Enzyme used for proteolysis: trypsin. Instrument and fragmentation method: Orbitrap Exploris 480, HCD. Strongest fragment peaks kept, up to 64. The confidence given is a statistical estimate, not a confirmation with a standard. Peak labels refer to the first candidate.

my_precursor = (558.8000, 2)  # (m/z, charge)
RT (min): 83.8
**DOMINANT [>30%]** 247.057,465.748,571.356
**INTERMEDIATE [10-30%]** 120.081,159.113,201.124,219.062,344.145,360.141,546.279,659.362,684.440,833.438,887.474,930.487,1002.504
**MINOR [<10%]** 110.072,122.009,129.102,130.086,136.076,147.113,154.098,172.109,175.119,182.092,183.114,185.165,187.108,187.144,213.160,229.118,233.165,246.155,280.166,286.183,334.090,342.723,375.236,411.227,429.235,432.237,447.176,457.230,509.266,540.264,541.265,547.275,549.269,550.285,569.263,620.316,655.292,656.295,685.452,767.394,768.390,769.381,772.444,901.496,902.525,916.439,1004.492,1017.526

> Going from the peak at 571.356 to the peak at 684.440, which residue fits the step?
Subtraction gives 113.084, which matches the residue mass of leucine or isoleucine (L/I) (113.084).

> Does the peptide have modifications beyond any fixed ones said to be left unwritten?
Modified: yes (methylthio (MMTS) blocking on C4).

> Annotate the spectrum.
| m/z | ion |
|---|---|
| 571.356 | y5+ |
| 247.057 | internal PC[Methylthio] |
| 465.748 | y8++ |
| 930.487 | y8+ |
| 684.440 | y6+ |
| 833.438 | y7+ |
| 360.141 | internal PC[Methylthio]L |
| 159.113 | a2+ |
| 219.062 | internal PC[Methylthio]-CO |
| 201.124 | internal LS |
| 187.108 | b2+ |
| 175.119 | y1+ |
| 183.114 | internal LS-H2O |
| 334.090 | internal SPC[Methylthio] |
| 286.183 | y5++ |
| 509.266 | y9++ |
| 342.723 | y6++ |
| 185.165 | internal VL-CO |
| 447.176 | internal SPC[Methylthio]L |
| 550.285 | p-NH3++ |
| 375.236 | y3+ |
| 213.160 | internal VL |
| 457.230 | y8-NH3++ |
| 1017.526 | y9+ |

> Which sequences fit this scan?
VSPC[Methylthio]LPVLSR
Probability correct: 99%

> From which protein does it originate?
Importin subunit alpha (Kpna6, Q3KR98), residues 255 to 264.

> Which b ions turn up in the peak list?
b2.